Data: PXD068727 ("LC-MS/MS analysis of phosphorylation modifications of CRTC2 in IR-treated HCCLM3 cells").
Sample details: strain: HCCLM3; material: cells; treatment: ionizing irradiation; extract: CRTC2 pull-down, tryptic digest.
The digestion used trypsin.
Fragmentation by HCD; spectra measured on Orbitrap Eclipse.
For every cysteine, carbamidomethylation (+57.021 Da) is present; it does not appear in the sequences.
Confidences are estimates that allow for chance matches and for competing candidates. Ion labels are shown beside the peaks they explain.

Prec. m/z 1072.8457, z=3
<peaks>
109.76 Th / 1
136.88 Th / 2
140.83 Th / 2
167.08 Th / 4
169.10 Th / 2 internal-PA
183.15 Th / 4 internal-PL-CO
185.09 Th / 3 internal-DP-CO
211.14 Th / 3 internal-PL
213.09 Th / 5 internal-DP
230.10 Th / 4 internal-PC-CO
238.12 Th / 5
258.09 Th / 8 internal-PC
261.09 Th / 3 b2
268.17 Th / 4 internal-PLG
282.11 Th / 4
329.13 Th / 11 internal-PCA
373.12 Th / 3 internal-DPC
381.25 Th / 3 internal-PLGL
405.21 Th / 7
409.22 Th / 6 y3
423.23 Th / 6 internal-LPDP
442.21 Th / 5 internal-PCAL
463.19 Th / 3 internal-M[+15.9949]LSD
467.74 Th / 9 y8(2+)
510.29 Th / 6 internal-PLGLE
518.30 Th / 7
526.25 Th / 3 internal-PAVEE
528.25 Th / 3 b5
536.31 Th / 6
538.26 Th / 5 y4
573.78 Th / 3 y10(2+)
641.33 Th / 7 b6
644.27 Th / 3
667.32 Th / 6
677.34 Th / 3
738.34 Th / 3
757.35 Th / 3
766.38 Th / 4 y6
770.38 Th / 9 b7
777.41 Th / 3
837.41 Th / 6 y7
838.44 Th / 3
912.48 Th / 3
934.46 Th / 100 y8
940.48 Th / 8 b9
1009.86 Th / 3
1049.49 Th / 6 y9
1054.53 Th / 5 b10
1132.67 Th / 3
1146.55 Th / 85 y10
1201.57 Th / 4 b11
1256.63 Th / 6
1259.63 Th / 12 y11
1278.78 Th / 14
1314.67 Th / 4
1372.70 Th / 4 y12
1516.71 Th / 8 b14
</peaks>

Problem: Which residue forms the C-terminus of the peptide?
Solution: R (arginine).

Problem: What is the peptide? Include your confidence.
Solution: MEPLGLEGLNM[+15.9949]LSDPCALLPDPAVEESFR [firm, 99%]